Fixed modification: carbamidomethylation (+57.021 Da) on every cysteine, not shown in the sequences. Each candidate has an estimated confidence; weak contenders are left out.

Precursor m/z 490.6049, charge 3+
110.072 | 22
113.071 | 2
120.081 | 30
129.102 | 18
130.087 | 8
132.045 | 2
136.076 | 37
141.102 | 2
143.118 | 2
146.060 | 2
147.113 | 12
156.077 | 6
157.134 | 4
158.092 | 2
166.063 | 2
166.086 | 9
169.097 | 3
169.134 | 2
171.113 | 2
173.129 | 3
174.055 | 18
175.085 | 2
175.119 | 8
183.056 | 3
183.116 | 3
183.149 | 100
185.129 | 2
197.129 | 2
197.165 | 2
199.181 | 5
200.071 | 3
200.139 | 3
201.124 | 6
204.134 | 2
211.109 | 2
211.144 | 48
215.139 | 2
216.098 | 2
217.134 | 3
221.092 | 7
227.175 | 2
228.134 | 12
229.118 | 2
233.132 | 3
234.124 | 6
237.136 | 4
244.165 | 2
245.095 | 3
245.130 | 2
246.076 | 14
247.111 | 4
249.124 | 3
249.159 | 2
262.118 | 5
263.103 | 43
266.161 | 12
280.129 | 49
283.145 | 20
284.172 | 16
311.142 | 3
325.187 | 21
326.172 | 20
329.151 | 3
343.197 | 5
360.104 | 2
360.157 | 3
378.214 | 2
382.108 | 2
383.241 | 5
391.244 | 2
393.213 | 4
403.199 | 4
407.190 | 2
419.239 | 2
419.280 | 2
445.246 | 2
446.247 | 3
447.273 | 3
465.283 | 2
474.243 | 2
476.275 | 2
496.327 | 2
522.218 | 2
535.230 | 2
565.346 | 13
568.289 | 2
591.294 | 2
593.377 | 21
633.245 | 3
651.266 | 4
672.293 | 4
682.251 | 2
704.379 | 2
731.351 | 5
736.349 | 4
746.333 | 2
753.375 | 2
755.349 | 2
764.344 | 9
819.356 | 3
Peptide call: KYDDELLPLVHK 99%
Modified residues: none
Precursor error: +0.2 ppm
Bond coverage: 9 of 11
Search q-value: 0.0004
Neutral mass: 1468.793 Da
Order not shown by the fragments: K1-D3
Ion assignments: 136.08 (imm Y), 110.07 (imm H), 593.38 (y5), 129.10 (y1-H2O), 284.17 (y2), 266.16 (y2-H2O), 147.11 (y1), 764.34 (b6), 130.09 (y1-NH3), 383.24 (y3), 736.35 (a6), 651.27 (b5), 633.25 (b5-H2O), 522.22 (b4), 496.33 (y4), 407.19 (b3), 746.33 (b6-H2O)

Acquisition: Organisms in this study: Spodoptera frugiperda and Trichoplusia ni. Sample conditions: strain: Sf21; material: cells; extract: tryptic peptides, high pH reversed-phase prefractionated; method: MaxQuant Andromeda peak list, HCD FTMS. The protease here was trypsin. Note that fragments of known charge are reported as if singly charged.